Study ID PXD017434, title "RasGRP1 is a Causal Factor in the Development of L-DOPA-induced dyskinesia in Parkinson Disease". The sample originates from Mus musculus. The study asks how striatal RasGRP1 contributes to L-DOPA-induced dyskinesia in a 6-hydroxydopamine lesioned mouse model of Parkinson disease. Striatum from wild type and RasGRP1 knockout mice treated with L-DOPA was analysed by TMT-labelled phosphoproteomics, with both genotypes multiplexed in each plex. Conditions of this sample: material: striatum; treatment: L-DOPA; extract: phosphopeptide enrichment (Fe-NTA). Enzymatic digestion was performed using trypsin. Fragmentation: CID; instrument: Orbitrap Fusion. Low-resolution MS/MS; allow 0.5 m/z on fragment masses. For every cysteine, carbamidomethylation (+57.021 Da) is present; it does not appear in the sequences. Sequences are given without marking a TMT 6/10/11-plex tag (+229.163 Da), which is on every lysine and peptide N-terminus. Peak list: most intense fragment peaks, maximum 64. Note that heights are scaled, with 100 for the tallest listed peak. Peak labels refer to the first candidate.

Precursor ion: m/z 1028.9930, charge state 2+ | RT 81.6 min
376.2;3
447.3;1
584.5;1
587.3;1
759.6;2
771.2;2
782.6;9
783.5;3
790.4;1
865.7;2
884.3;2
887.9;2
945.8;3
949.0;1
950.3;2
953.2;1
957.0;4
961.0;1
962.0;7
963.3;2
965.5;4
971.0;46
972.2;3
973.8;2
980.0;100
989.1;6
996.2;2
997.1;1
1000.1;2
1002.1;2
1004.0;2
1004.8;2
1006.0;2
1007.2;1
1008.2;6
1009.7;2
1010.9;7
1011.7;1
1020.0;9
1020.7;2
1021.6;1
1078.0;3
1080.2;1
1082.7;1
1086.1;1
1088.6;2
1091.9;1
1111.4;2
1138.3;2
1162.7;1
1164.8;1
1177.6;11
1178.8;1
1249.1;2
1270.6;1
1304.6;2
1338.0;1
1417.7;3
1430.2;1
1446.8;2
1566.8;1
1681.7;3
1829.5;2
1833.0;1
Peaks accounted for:
- y1, 376.2
- y5, 782.6
- b13, 1681.7
- b9-H3PO4, 1177.6
- precursor-H3PO4++, 980.0
- precursor-H2O++, 1020.0
- y5 iso1, 783.5
ID: FYYSSGSSS[+79.9663]PTHAK (0.85); else FYYSSGSS[+79.9663]SPTHAK (0.10)
The doubt is over which residue is modified.
Modified residues: phosphorylation on S9; Chemical formula: C84[13C]8H136N19[15N]2O30P; Mass error: +0.3 ppm